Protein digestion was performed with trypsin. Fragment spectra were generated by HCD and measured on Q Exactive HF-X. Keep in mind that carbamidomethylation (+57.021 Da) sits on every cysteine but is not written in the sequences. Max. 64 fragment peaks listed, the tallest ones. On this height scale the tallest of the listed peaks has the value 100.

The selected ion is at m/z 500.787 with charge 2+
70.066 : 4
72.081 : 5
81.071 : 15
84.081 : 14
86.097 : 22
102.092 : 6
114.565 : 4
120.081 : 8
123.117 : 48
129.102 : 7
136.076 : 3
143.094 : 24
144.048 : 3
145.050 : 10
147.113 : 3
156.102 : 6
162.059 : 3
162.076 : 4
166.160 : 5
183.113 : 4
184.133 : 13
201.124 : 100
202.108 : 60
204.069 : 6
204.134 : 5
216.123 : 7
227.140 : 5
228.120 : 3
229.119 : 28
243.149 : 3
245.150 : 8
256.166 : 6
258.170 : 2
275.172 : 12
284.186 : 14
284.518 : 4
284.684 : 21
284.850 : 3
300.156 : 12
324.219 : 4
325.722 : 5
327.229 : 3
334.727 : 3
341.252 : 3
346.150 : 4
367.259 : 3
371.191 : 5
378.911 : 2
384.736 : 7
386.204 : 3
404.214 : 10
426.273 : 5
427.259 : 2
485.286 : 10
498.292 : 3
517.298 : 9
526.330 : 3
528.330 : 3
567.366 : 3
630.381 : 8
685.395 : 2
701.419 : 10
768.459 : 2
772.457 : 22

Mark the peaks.
147.113 [y1], 204.134 [y2], 275.172 [y3], 404.214 [y4], 517.298 [y5], 630.381 [y6], 701.419 [y7], 772.457 [y8], 229.119 [b2], 300.156 [b3], 371.191 [b4], 129.102 [y1-H2O], 386.204 [y4-H2O], 201.124 [a2], 256.166 [internal IAA], 427.259 [internal ALIE], 84.081 [immonium K-NH3], 86.097 [immonium L/I]

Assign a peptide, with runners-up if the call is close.
1. DIAALIEAGK | firm

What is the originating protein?
60S acidic ribosomal protein P2 (Esi_0080_0071, D7G7B6), residues 43 to 52.